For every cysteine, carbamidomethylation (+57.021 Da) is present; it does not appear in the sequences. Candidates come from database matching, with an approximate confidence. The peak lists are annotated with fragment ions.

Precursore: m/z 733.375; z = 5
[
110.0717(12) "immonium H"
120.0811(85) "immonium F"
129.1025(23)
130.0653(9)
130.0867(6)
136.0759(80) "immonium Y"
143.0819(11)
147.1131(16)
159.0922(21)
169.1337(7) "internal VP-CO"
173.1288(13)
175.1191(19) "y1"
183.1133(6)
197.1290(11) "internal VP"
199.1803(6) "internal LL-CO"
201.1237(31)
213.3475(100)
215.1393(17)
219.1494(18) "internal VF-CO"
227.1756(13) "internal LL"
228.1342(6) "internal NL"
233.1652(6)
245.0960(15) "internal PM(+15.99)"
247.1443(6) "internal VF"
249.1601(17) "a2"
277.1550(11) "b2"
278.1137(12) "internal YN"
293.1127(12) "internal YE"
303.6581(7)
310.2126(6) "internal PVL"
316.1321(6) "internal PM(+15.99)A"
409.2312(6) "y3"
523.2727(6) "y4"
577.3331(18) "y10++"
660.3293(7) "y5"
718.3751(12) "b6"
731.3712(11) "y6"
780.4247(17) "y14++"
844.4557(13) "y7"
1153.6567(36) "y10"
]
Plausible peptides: {"LYNLDVFQYELYNPM(+15.99)ALYGSVPVLLAHNPHR": "90%"}
Modifications: oxidation on M15; Chemical formula: C171H252N42O46S; Share of listed intensity explained: 64%; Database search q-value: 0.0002; Protein match: Neutral alpha-glucosidase AB (GANAB, Q14697); Protein's organism: Homo sapiens; Order not fixed by the main ion series: L1-Y2, N3-V6, F7-L17, Y18-V21, P22-L24, P29-H30

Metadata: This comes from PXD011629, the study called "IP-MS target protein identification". Enzyme used for proteolysis: trypsin. The experiment used HCD for fragmentation.